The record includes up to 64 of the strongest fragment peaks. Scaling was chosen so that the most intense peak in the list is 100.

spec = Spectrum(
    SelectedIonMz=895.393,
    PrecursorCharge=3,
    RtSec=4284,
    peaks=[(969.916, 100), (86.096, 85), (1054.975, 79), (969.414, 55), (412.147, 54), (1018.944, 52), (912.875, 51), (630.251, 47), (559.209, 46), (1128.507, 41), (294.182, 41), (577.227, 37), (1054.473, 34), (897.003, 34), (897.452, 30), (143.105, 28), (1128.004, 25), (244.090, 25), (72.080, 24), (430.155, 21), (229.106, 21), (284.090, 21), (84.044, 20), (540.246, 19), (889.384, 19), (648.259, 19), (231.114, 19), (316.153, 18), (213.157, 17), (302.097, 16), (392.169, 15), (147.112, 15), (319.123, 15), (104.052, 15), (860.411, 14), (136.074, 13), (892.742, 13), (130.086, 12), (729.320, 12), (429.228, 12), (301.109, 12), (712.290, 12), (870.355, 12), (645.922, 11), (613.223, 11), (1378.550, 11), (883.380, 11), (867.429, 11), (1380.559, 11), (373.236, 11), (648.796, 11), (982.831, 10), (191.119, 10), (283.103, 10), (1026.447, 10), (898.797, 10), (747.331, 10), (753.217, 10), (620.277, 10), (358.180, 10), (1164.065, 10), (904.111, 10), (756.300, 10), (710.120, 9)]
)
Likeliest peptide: EGDQFAVLSDIMGDEDHLGDMDFK - 0.90
Modifications: none; Calculated monoisotopic mass: 2683.1418 Da; Explained intensity: 71%; Bond coverage: 11 of 23; From protein: Polyribonucleotide nucleotidyltransferase (pnp, G4T3D9); Position in protein: 469-492
What each peak is: y1 +K (147.11), y2 +F (294.18), y4 +MD (540.25), y6 +GD (712.29), y12 (1378.55), y16^2 (912.88), y17^2 +L (969.41), y18^2 +V (1018.94), y19^2 +A (1054.47), y20^2 +F (1128.00), b3 +EGD (302.10), b4 +Q (430.16), b5 +F (577.23), b6 +A (648.26), b7 +V (747.33), b8 +L (860.41), y1-NH3 (130.09), b3-H2O (284.09), b4-H2O (412.15), b5-H2O (559.21), b6-H2O (630.25), b7-H2O (729.32), precursor-H2O^3 (889.38), VL internal (213.16), DQ internal (244.09), V immonium (72.08), E-H2O immonium (84.04), L/I immonium (86.10), M immonium (104.05), y17^2 M+1 (969.92), y19^2 M+1 (1054.98), y20^2 M+1 (1128.51)

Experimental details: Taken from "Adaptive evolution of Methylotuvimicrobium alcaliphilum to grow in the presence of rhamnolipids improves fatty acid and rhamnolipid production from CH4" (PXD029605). The sample was obtained from Methylotuvimicrobium alcaliphilum 20Z. Batch cultures in 10 ml Pi medium (3% NaCl) under methane:air at 30°C; cells harvested at 24 and 48 h, stored at −80°C; whole-proteome digestion and LC-MS/MS per published protocol; label-free NSAF quantification. Experimental condition: material: cells; medium: Pi medium with methane. The protease here was trypsin. Mass spectrometer used: 6550 iFunnel Q-TOF LC/MS.